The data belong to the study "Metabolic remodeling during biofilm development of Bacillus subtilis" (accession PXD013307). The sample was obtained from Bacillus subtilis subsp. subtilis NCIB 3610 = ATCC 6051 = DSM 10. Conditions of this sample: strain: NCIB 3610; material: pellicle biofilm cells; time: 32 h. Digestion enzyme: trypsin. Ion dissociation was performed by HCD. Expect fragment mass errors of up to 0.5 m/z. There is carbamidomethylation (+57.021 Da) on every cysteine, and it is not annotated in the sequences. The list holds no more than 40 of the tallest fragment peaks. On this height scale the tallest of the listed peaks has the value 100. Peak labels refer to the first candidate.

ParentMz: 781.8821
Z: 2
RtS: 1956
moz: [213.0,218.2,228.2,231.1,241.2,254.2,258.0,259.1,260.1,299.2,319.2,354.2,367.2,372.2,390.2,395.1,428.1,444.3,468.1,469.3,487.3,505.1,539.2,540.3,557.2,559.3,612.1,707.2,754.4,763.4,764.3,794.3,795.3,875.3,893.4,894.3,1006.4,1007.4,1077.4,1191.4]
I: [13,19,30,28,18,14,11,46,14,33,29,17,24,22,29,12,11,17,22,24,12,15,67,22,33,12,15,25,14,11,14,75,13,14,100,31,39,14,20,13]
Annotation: 893.4 y9, 794.3 y8, 539.2 b5-H2O or y11++, 259.1 b2, 1006.4 y10, 557.2 b5, 894.3 y9 M+1, 390.2 y4, 319.2 y3, 231.1 a2, 707.2 y7, 372.2 b3, 1077.4 y11, 218.2 y2, 241.2 b2-H2O, 354.2 b3-H2O, 505.1 y5, 875.3 y9-H2O, 1007.4 y10 M+1, 1191.4 y12, 795.3 y8 M+1, 487.3 y5-H2O
Call: EELNAIVSSDDATAK 0.99
Chemical formula: C64H107N17O28
Theoretical neutral mass: 1561.7471 Da
Backbone bonds with an ion: 11 of 14
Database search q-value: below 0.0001
Observed mass: 1561.750 Da